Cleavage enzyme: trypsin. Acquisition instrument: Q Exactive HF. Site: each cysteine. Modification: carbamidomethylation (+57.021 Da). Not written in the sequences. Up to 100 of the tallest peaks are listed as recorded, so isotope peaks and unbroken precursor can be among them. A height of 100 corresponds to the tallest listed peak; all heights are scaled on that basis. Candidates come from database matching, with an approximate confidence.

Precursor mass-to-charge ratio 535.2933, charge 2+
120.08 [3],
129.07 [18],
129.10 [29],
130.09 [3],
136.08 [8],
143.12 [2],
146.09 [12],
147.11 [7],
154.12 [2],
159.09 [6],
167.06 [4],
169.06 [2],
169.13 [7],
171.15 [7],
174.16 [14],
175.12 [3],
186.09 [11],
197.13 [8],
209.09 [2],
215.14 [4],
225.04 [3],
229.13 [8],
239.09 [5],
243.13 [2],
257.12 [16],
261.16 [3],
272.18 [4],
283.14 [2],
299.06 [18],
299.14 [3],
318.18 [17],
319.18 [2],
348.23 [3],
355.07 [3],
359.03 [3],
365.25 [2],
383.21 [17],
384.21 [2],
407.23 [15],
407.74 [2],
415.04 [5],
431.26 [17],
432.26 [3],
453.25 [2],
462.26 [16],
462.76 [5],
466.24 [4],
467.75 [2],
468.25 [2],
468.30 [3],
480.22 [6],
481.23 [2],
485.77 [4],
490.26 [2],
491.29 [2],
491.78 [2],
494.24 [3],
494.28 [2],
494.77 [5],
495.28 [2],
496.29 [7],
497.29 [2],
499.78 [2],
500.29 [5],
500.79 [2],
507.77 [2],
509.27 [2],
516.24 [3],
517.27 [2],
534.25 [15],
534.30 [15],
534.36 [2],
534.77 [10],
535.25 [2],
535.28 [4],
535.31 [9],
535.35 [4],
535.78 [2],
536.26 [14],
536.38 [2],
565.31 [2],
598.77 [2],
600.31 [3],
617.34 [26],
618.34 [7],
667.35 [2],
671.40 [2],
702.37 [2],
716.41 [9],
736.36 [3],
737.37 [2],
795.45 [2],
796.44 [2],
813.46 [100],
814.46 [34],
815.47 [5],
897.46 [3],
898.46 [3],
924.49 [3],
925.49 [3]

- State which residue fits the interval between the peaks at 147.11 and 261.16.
  The residue mass of asparagine (N) is 114.04, which matches the gap of 114.05.

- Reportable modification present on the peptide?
  Negative.

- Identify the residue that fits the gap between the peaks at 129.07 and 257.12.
  Observed difference: 128.05. Matching residue: glutamine (Q). Residue mass: 128.06.

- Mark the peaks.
  129.07 b(2)+, 129.10 y(1)-H2O+, 130.09 y(1)-NH3+, 147.11 y(1)+, 159.09 imm. W, 169.13 int. PV-CO, 186.09 int. GQ, 197.13 int. PV, 229.13 a(3)+, 257.12 b(3)+, 261.16 y(2)+, 283.14 int. GQP, 318.18 y(3)+, 319.18 y(3)+ isotope, 383.21 int. PVW, 384.21 int. PVW isotope, 407.23 y(7)++, 407.74 y(7)++ isotope, 431.26 y(4)+, 432.26 y(4)+ isotope, 453.25 b(5)+, 496.29 int. PVWI, 497.29 int. PVWI isotope, 600.31 y(5)-NH3+, 617.34 y(5)+, 618.34 y(5)+ isotope, 667.35 int. PVWIGN, 716.41 y(6)+, 796.44 y(7)-NH3+, 813.46 y(7)+, 814.46 y(7)+ isotope, 815.47 y(7)+ 2nd isotope, 924.49 y(8)-NH3+, 925.49 y(8)-NH3+ isotope

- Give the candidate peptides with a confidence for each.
  AGQPVWIGNK (prob. 99%)

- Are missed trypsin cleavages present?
  None.

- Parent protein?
  Extracellular protein (NAB2_2798, A0AAW3REN9, Lactiplantibacillus plantarum), residues 137 to 146; the same sequence is also encoded elsewhere (other genes: 2).

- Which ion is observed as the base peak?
  At m/z 813.46: y(7)+, corresponding to the last 7 residues (PVWIGNK), charge 1+.

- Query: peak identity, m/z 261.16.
  m/z 261.16 is assigned as y(2)+, that is, the last 2 residues (NK), charge 1+.